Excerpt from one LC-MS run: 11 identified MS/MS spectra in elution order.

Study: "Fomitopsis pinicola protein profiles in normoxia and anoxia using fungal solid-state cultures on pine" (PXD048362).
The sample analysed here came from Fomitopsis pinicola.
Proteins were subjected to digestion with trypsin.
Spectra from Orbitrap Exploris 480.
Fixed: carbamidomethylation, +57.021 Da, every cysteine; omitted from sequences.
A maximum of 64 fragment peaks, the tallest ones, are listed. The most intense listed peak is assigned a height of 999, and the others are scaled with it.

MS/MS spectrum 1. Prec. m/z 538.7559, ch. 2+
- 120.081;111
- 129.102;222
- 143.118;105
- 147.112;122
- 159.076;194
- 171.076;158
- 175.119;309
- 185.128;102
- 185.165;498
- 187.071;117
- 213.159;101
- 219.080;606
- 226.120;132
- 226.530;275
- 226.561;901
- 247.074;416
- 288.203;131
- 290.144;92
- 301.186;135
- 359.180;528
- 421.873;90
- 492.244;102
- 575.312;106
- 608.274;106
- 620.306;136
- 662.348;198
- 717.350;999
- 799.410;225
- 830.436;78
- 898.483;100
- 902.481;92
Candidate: DMLPQSTER
Confidence: 99%
Not ruled out: none
PTMs: none | Molecular formula: C43H73N13O17S | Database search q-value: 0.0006
What each peak is:
- 120.081;111 [?]
- 129.102;222 [?]
- 143.118;105 [?]
- 147.112;122 [?]
- 159.076;194 [?]
- 171.076;158 [?]
- 175.119;309 [y1]
- 185.128;102 [?]
- 185.165;498 [?]
- 187.071;117 [?]
- 213.159;101 [?]
- 219.080;606 [a2]
- 226.120;132 [internal PQ]
- 226.530;275 [?]
- 226.561;901 [?]
- 247.074;416 [b2]
- 288.203;131 [?]
- 290.144;92 [?]
- 301.186;135 [?]
- 359.180;528 [y6^2+]
- 421.873;90 [?]
- 492.244;102 [y4]
- 575.312;106 [?]
- 608.274;106 [?]
- 620.306;136 [y5]
- 662.348;198 [?]
- 717.350;999 [y6]
- 799.410;225 [?]
- 830.436;78 [y7]
- 898.483;100 [?]
- 902.481;92 [?]

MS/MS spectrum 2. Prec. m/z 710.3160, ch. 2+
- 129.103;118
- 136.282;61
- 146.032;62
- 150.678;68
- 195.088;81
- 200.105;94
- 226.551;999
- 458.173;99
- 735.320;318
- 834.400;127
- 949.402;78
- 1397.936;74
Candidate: QADGVDVPACEMK
Confidence: 90%
Not ruled out: none
PTMs: only the fixed ones | Molecular formula: C57H94N16O22S2 | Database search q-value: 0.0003
What each peak is:
- 129.103;118 [y1-H2O]
- 136.282;61 [?]
- 146.032;62 [?]
- 150.678;68 [?]
- 195.088;81 [?]
- 200.105;94 [b2]
- 226.551;999 [?]
- 458.173;99 [internal PACE]
- 735.320;318 [y6]
- 834.400;127 [y7]
- 949.402;78 [y8]
- 1397.936;74 [?]

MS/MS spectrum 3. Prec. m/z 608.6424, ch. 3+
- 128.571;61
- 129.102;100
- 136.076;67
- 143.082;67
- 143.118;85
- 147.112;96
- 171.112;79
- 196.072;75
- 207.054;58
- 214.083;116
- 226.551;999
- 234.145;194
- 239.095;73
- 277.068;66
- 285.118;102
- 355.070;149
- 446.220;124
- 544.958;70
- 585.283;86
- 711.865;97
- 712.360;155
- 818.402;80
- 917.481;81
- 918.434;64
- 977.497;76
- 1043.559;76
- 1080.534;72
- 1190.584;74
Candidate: GSSAVGLTAYVTRDPDSK
Confidence: 90%
Not ruled out: none
PTMs: none | Molecular formula: C77H126N22O29 | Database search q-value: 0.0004
What each peak is:
- 128.571;61 [?]
- 129.102;100 [y1-H2O]
- 136.076;67 [immonium Y]
- 143.082;67 [?]
- 143.118;85 [?]
- 147.112;96 [y1]
- 171.112;79 [?]
- 196.072;75 [?]
- 207.054;58 [?]
- 214.083;116 [b3-H2O]
- 226.551;999 [?]
- 234.145;194 [y2]
- 239.095;73 [?]
- 277.068;66 [?]
- 285.118;102 [b4-H2O]
- 355.070;149 [?]
- 446.220;124 [y4]
- 544.958;70 [?]
- 585.283;86 [?]
- 711.865;97 [y13^2+]
- 712.360;155 [?]
- 818.402;80 [y7]
- 917.481;81 [y8]
- 918.434;64 [?]
- 977.497;76 [?]
- 1043.559;76 [?]
- 1080.534;72 [y9]
- 1190.584;74 [?]

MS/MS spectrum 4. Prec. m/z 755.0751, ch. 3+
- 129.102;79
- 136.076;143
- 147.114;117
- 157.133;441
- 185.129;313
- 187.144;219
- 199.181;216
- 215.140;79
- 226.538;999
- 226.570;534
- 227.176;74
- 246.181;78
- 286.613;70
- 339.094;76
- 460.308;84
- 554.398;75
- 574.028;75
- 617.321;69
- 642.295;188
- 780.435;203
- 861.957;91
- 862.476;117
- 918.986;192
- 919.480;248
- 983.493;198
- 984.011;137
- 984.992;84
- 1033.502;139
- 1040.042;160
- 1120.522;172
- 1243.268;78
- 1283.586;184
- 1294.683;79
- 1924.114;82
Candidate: AILENYFAGRPQKAEDTIVK
Confidence: 90%
Not ruled out: none
PTMs: none | Molecular formula: C102H163N27O31 | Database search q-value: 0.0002
What each peak is:
- 129.102;79 [y1-H2O]
- 136.076;143 [immonium Y]
- 147.114;117 [y1]
- 157.133;441 [a2]
- 185.129;313 [b2]
- 187.144;219 [?]
- 199.181;216 [?]
- 215.140;79 [?]
- 226.538;999 [?]
- 226.570;534 [?]
- 227.176;74 [?]
- 246.181;78 [y2]
- 286.613;70 [?]
- 339.094;76 [?]
- 460.308;84 [y4]
- 554.398;75 [?]
- 574.028;75 [?]
- 617.321;69 [?]
- 642.295;188 [?]
- 780.435;203 [b14^2+]
- 861.957;91 [y15^2+]
- 862.476;117 [?]
- 918.986;192 [y16^2+]
- 919.480;248 [y16^2+ isotope]
- 983.493;198 [y17^2+]
- 984.011;137 [?]
- 984.992;84 [?]
- 1033.502;139 [?]
- 1040.042;160 [y18^2+]
- 1120.522;172 [?]
- 1243.268;78 [?]
- 1283.586;184 [?]
- 1294.683;79 [?]
- 1924.114;82 [?]

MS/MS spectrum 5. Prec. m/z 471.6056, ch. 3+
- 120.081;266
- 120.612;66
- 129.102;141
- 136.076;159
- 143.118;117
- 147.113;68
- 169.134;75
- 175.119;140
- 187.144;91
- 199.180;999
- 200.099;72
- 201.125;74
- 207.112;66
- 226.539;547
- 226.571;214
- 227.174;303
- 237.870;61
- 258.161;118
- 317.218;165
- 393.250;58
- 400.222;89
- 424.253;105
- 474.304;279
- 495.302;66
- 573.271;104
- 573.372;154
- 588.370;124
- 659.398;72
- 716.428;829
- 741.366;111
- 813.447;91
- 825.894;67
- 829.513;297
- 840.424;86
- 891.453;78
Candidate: TIGHGAFGVVSLVR
Confidence: 90%
Not ruled out: none
PTMs: none | Molecular formula: C64H105N19O17 | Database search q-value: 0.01
What each peak is:
- 120.081;266 [immonium F]
- 120.612;66 [?]
- 129.102;141 [?]
- 136.076;159 [?]
- 143.118;117 [?]
- 147.113;68 [?]
- 169.134;75 [?]
- 175.119;140 [y1]
- 187.144;91 [a2]
- 199.180;999 [?]
- 200.099;72 [?]
- 201.125;74 [?]
- 207.112;66 [?]
- 226.539;547 [?]
- 226.571;214 [?]
- 227.174;303 [?]
- 237.870;61 [?]
- 258.161;118 [?]
- 317.218;165 [?]
- 393.250;58 [?]
- 400.222;89 [?]
- 424.253;105 [?]
- 474.304;279 [y4]
- 495.302;66 [?]
- 573.271;104 [?]
- 573.372;154 [y5]
- 588.370;124 [?]
- 659.398;72 [?]
- 716.428;829 [?]
- 741.366;111 [b8]
- 813.447;91 [?]
- 825.894;67 [?]
- 829.513;297 [?]
- 840.424;86 [?]
- 891.453;78 [?]

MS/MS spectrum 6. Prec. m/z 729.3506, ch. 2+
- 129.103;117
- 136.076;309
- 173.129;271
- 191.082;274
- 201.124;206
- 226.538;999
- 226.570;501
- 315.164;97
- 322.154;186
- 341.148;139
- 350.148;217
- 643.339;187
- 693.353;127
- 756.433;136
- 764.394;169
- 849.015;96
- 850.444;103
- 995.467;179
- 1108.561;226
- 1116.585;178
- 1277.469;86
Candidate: YWLCAATATCIK
Confidence: 90%
Not ruled out: none
PTMs: only the fixed ones | Molecular formula: C65H100N16O18S2 | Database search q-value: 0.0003
What each peak is:
- 129.103;117 [y1-H2O]
- 136.076;309 [immonium Y]
- 173.129;271 [?]
- 191.082;274 [?]
- 201.124;206 [?]
- 226.538;999 [?]
- 226.570;501 [?]
- 315.164;97 [internal AATA]
- 322.154;186 [a2]
- 341.148;139 [?]
- 350.148;217 [b2]
- 643.339;187 [?]
- 693.353;127 [y6]
- 756.433;136 [?]
- 764.394;169 [y7]
- 849.015;96 [?]
- 850.444;103 [?]
- 995.467;179 [y9]
- 1108.561;226 [y10]
- 1116.585;178 [?]
- 1277.469;86 [?]

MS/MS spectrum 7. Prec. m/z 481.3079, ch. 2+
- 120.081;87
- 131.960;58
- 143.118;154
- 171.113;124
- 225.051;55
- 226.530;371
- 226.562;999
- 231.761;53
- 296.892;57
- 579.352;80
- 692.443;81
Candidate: GLVLFLTAK
Confidence: 90%
Not ruled out: none
PTMs: none | Molecular formula: C47H80N10O11 | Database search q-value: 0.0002
What each peak is:
- 120.081;87 [immonium F]
- 131.960;58 [?]
- 143.118;154 [a2]
- 171.113;124 [b2]
- 225.051;55 [?]
- 226.530;371 [?]
- 226.562;999 [?]
- 231.761;53 [?]
- 296.892;57 [?]
- 579.352;80 [y5]
- 692.443;81 [y6]

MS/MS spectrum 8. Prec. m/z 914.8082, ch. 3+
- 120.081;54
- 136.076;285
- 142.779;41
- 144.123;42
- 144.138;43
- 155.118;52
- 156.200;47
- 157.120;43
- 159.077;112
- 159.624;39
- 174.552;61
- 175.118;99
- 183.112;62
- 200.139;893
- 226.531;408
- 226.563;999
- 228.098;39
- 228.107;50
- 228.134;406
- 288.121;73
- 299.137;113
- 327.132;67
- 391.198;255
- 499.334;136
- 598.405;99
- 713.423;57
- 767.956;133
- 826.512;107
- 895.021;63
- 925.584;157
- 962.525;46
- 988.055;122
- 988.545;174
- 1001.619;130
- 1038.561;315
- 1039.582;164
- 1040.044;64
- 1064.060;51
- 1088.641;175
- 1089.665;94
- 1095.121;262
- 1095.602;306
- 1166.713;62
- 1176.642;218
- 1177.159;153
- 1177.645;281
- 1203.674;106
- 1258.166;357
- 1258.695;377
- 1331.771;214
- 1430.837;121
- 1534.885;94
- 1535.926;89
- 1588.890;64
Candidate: SASAEFNILCDPEAAQIVLDVPVRK
Confidence: 90%
Not ruled out: none
PTMs: only the fixed ones | Molecular formula: C120H196N32O39S | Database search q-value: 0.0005
What each peak is:
- 120.081;54 [immonium F]
- 136.076;285 [?]
- 142.779;41 [?]
- 144.123;42 [?]
- 144.138;43 [?]
- 155.118;52 [?]
- 156.200;47 [?]
- 157.120;43 [?]
- 159.077;112 [b2]
- 159.624;39 [?]
- 174.552;61 [?]
- 175.118;99 [?]
- 183.112;62 [?]
- 200.139;893 [?]
- 226.531;408 [?]
- 226.563;999 [?]
- 228.098;39 [b3-H2O]
- 228.107;50 [?]
- 228.134;406 [?]
- 288.121;73 [?]
- 299.137;113 [b4-H2O]
- 327.132;67 [?]
- 391.198;255 [?]
- 499.334;136 [y4]
- 598.405;99 [y5]
- 713.423;57 [y6]
- 767.956;133 [y14^2+]
- 826.512;107 [y7]
- 895.021;63 [?]
- 925.584;157 [y8]
- 962.525;46 [?]
- 988.055;122 [?]
- 988.545;174 [?]
- 1001.619;130 [?]
- 1038.561;315 [?]
- 1039.582;164 [?]
- 1040.044;64 [?]
- 1064.060;51 [?]
- 1088.641;175 [?]
- 1089.665;94 [?]
- 1095.121;262 [?]
- 1095.602;306 [?]
- 1166.713;62 [y10]
- 1176.642;218 [?]
- 1177.159;153 [?]
- 1177.645;281 [?]
- 1203.674;106 [?]
- 1258.166;357 [?]
- 1258.695;377 [?]
- 1331.771;214 [?]
- 1430.837;121 [?]
- 1534.885;94 [y14]
- 1535.926;89 [?]
- 1588.890;64 [?]
Probable second peptide in the scan: NIYYLTGESLSAVKDSPFLEVLKR/3 at m/z 914.83, with 175.118 y1; 228.134 b2; 391.198 b3; 1001.619 y8; 1088.641 y9; 1203.674 y10; 1331.771 y11; 1430.837 y12

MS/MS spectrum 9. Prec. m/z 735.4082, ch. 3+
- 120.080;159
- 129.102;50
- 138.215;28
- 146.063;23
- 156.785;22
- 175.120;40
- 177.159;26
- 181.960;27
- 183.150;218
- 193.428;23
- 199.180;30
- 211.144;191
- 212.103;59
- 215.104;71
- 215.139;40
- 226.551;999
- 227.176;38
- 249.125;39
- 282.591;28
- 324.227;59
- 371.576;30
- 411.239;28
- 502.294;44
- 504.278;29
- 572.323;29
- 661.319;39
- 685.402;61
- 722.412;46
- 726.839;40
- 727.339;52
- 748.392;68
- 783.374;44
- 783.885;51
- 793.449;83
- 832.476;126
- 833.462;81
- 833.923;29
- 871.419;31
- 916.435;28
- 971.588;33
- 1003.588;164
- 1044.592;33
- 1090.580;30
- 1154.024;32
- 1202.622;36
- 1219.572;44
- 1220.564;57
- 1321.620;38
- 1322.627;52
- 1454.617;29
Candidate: KPFAQLFPNASPLAVDFLTK
Confidence: 90%
Not ruled out: none
PTMs: none | Molecular formula: C106H162N24O27 | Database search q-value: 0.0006
What each peak is:
- 120.080;159 [immonium F]
- 129.102;50 [y1-H2O]
- 138.215;28 [?]
- 146.063;23 [?]
- 156.785;22 [?]
- 175.120;40 [?]
- 177.159;26 [?]
- 181.960;27 [?]
- 183.150;218 [?]
- 193.428;23 [?]
- 199.180;30 [?]
- 211.144;191 [?]
- 212.103;59 [?]
- 215.104;71 [?]
- 215.139;40 [?]
- 226.551;999 [?]
- 227.176;38 [?]
- 249.125;39 [?]
- 282.591;28 [?]
- 324.227;59 [?]
- 371.576;30 [?]
- 411.239;28 [?]
- 502.294;44 [y9^2+]
- 504.278;29 [?]
- 572.323;29 [b5]
- 661.319;39 [?]
- 685.402;61 [b6]
- 722.412;46 [y6]
- 726.839;40 [?]
- 727.339;52 [?]
- 748.392;68 [?]
- 783.374;44 [?]
- 783.885;51 [?]
- 793.449;83 [y7]
- 832.476;126 [b7]
- 833.462;81 [?]
- 833.923;29 [?]
- 871.419;31 [?]
- 916.435;28 [?]
- 971.588;33 [?]
- 1003.588;164 [y9]
- 1044.592;33 [?]
- 1090.580;30 [?]
- 1154.024;32 [?]
- 1202.622;36 [?]
- 1219.572;44 [?]
- 1220.564;57 [?]
- 1321.620;38 [?]
- 1322.627;52 [?]
- 1454.617;29 [?]

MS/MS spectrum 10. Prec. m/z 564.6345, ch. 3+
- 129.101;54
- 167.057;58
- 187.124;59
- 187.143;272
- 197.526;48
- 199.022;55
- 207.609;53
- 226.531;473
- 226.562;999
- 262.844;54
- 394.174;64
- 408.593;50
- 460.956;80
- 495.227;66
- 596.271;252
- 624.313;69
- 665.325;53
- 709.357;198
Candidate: TLLDAALGEVLTTCSK
Confidence: 90%
Not ruled out: none
PTMs: only the fixed ones | Molecular formula: C72H126N18O26S | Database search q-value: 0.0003
What each peak is:
- 129.101;54 [y1-H2O]
- 167.057;58 [?]
- 187.124;59 [?]
- 187.143;272 [a2]
- 197.526;48 [?]
- 199.022;55 [?]
- 207.609;53 [?]
- 226.531;473 [?]
- 226.562;999 [?]
- 262.844;54 [?]
- 394.174;64 [y3]
- 408.593;50 [?]
- 460.956;80 [?]
- 495.227;66 [y4]
- 596.271;252 [y5]
- 624.313;69 [?]
- 665.325;53 [?]
- 709.357;198 [y6]

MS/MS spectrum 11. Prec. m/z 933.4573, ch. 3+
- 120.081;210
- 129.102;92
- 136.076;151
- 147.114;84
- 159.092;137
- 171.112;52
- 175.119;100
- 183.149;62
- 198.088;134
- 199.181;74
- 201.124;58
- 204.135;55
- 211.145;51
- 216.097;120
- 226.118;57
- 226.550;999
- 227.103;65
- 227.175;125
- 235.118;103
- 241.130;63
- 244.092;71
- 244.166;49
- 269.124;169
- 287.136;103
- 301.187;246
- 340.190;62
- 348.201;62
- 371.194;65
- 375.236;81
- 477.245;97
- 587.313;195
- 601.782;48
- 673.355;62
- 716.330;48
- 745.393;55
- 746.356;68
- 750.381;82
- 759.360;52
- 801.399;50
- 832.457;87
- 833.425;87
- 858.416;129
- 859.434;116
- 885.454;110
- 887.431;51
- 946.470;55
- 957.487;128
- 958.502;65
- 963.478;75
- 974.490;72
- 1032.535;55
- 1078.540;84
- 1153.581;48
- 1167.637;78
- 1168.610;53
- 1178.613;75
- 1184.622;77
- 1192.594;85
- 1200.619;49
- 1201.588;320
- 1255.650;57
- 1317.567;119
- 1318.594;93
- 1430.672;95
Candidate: GGDYMTTYVGGGIGTLANLVVEEEAPGK
Confidence: 90%
Not ruled out: none
PTMs: none | Molecular formula: C122H192N30O43S | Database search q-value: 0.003
What each peak is:
- 120.081;210 [?]
- 129.102;92 [y1-H2O]
- 136.076;151 [immonium Y]
- 147.114;84 [y1]
- 159.092;137 [?]
- 171.112;52 [?]
- 175.119;100 [?]
- 183.149;62 [?]
- 198.088;134 [?]
- 199.181;74 [?]
- 201.124;58 [?]
- 204.135;55 [y2]
- 211.145;51 [?]
- 216.097;120 [?]
- 226.118;57 [?]
- 226.550;999 [?]
- 227.103;65 [?]
- 227.175;125 [?]
- 235.118;103 [?]
- 241.130;63 [?]
- 244.092;71 [?]
- 244.166;49 [?]
- 269.124;169 [?]
- 287.136;103 [?]
- 301.187;246 [y3]
- 340.190;62 [?]
- 348.201;62 [?]
- 371.194;65 [?]
- 375.236;81 [?]
- 477.245;97 [?]
- 587.313;195 [?]
- 601.782;48 [?]
- 673.355;62 [?]
- 716.330;48 [?]
- 745.393;55 [?]
- 746.356;68 [?]
- 750.381;82 [?]
- 759.360;52 [y7]
- 801.399;50 [?]
- 832.457;87 [?]
- 833.425;87 [?]
- 858.416;129 [y8]
- 859.434;116 [?]
- 885.454;110 [?]
- 887.431;51 [?]
- 946.470;55 [?]
- 957.487;128 [y9]
- 958.502;65 [?]
- 963.478;75 [?]
- 974.490;72 [?]
- 1032.535;55 [?]
- 1078.540;84 [?]
- 1153.581;48 [?]
- 1167.637;78 [?]
- 1168.610;53 [?]
- 1178.613;75 [?]
- 1184.622;77 [y11]
- 1192.594;85 [?]
- 1200.619;49 [?]
- 1201.588;320 [?]
- 1255.650;57 [y12]
- 1317.567;119 [?]
- 1318.594;93 [?]
- 1430.672;95 [?]